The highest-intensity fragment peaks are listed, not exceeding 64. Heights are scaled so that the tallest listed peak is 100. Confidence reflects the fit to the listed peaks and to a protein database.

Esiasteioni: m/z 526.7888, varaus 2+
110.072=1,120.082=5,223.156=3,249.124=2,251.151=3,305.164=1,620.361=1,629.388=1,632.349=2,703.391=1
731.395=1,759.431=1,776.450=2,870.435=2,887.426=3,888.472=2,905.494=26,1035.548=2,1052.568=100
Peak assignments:
1052.568,precursor
905.494,y7
120.082,F immonium
888.472,y7-NH3
249.124,a2
776.450,y6
703.391,a6
759.431,y6-NH3
620.361,y5
731.395,b6
305.164,y2-NH3
Best match: FERNLARF
Confidence: confident, 99%
PTMs: none; Chemical formula: C48H73N15O12; Error: +6.4 ppm; Matched intensity: 89%; Bond coverage: 4 of 7; Protein: Nucleolar transcription factor 1 (UBTF, P17480); Location: 172-179; Organism: Homo sapiens; Measured neutral mass: 1051.563 Da; Order taken from the database: N4-A6, R7-F8

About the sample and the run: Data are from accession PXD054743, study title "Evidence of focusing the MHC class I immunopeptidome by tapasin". Sample source (organism): Homo sapiens. Was there a digestion step? No, the peptides were measured without protease treatment. Source instrument: TripleTOF 5600.